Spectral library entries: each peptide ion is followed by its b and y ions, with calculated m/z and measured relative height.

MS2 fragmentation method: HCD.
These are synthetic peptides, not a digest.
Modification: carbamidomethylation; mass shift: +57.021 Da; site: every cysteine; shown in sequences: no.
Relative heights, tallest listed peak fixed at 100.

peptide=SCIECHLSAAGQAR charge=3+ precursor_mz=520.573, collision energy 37
    175.119, 12 <y1>
    246.156, 3 <y2>
    248.070, 37 <b2>
    361.154, 2 <b3>
    374.215, 2 <y3>
    394.147, 1 <b6++>
    431.236, 17 <y4>
    455.746, 16 <y9++>
    502.273, 23 <y5>
    535.762, 14 <y10++>
    573.310, 26 <y6>
    600.283, 7 <y11++>
    656.825, 10 <y12++>
    660.342, 100 <y7>
    736.840, 1 <y13++>
    773.426, 51 <y8>
    787.286, 2 <b6>
    910.485, 14 <y9>
    1070.516, 6 <y10>
    1199.559, 2 <y11>

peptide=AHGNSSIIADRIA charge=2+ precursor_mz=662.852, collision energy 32
    209.103, 100 <b2>
    266.125, 21 <b3>
    359.240, 21 <y3>
    380.168, 10 <b4>
    474.267, 4 <y4>
    545.304, 20 <y5>
    561.786, 7 <b11++>
    618.328, 10 <b12++>
    627.333, 46 <y12++>
    658.388, 20 <y6>
    667.316, 6 <b7>
    771.472, 7 <y7>
    858.504, 17 <y8>
    945.536, 19 <y9>
    1059.579, 16 <y10>
    1116.601, 93 <y11>

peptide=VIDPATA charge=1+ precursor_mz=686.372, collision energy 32
    191.103, 24 <y2>
    213.160, 10 <b2>
    262.140, 7 <y3>
    328.187, 24 <b3>
    359.193, 100 <y4>
    425.239, 9 <b4>
    474.219, 23 <y5>
    496.277, 12 <b5>
    597.324, 11 <b6>

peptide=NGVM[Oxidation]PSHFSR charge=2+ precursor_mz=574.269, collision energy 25
    172.072, 17 <b2>
    175.119, 3 <y1>
    262.151, 5 <y2>
    271.140, 41 <b3>
    365.685, 4 <y6++>
    409.219, 6 <y3>
    418.175, 33 <b4>
    439.203, 34 <y7++>
    488.737, 16 <y8++>
    517.248, 22 <y9++>
    546.278, 4 <y4>
    633.310, 2 <y5>
    730.363, 100 <y6>
    739.319, 2 <b7>
    877.398, 50 <y7>
    886.388, 2 <b8>
    976.467, 1 <y8>